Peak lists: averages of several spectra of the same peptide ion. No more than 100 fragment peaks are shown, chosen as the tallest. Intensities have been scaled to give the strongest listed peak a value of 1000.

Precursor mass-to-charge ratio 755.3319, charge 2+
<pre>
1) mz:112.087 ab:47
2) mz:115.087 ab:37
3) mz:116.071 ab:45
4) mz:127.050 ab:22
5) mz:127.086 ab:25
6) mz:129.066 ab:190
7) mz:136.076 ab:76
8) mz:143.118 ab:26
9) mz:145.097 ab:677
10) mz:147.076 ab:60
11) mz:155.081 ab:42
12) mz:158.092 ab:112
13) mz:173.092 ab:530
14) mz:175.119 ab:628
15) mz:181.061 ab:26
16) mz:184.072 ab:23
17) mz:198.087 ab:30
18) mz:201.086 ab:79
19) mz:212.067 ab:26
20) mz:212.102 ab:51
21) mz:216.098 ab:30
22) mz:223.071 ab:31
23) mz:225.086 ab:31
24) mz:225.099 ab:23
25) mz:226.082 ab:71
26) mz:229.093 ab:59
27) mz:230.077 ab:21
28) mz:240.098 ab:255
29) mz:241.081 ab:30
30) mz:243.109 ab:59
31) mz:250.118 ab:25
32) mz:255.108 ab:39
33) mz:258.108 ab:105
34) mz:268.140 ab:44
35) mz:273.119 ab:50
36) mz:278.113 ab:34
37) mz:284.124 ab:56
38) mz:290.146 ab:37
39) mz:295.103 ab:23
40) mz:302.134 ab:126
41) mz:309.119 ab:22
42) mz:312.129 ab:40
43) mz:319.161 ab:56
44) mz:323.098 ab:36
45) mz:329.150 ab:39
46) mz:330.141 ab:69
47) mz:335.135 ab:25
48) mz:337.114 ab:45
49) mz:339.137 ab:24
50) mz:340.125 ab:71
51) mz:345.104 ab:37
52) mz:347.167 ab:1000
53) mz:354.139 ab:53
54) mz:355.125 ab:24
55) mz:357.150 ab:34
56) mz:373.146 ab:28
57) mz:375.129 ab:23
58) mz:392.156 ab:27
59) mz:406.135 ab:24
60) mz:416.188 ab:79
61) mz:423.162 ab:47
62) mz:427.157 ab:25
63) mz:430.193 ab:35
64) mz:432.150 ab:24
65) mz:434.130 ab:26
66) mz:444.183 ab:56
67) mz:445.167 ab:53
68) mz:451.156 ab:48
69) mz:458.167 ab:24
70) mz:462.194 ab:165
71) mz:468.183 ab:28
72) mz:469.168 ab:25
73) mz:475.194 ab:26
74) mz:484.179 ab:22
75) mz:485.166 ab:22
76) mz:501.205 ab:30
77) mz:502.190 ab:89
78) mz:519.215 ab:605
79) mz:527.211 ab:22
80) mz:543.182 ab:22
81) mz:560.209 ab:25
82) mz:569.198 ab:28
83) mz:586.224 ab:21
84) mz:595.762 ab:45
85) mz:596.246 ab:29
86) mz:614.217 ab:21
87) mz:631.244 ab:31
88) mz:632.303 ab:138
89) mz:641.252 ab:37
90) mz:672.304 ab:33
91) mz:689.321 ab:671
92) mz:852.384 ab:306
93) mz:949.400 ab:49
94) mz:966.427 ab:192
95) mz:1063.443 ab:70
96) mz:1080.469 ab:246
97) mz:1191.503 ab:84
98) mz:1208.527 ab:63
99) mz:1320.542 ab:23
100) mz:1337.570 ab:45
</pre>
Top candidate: TAEQNNYGIGN[Deamidated]GDR
Conf.: 99%
Formula: C60H92N20O26
Matched intensity: 79%
Cleavages seen: 12 of 13
Stretches of unproven order: T1-A2
Peak annotations: 112.087 is imm. R-NH3; 136.076 is imm. Y; 145.097 is a2; 155.081 is b2-H2O; 158.092 is y1-NH3; 173.092 is b2; 175.119 is y1; 201.086 is internal AE; 229.093 is internal NN; 230.077 is internal GN[Deamidated]G; 240.098 is internal EQ-H2O; 243.109 is internal QN; 250.118 is internal NY-CO; 258.108 is internal EQ; 273.119 is y2-NH3; 278.113 is internal NY; 284.124 is b3-H2O; 290.146 is y2; 302.134 is b3; 329.150 is internal AEQ; 330.141 is y3-NH3; 335.135 is internal NYG; 345.104 is internal GN[Deamidated]GD; 347.167 is y3; 357.150 is internal QNN; 392.156 is internal NNY; 430.193 is b4; 444.183 is y4-H2O; 445.167 is y4-NH3; 462.194 is y4; 501.205 is y5-H2O; 502.190 is y5-NH3; 519.215 is y5; 527.211 is b5-NH3; 595.762 is y11-H2O^2; 632.303 is y6; 641.252 is b6-NH3; 689.321 is y7; 852.384 is y8; 949.400 is y9-NH3; 966.427 is y9; 1063.443 is y10-NH3; 1080.469 is y10; 1191.503 is y11-NH3; 1208.527 is y11; 1320.542 is y12-NH3; 1337.570 is y12

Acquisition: Species sampled: Escherichia coli. Ion dissociation was performed by HCD.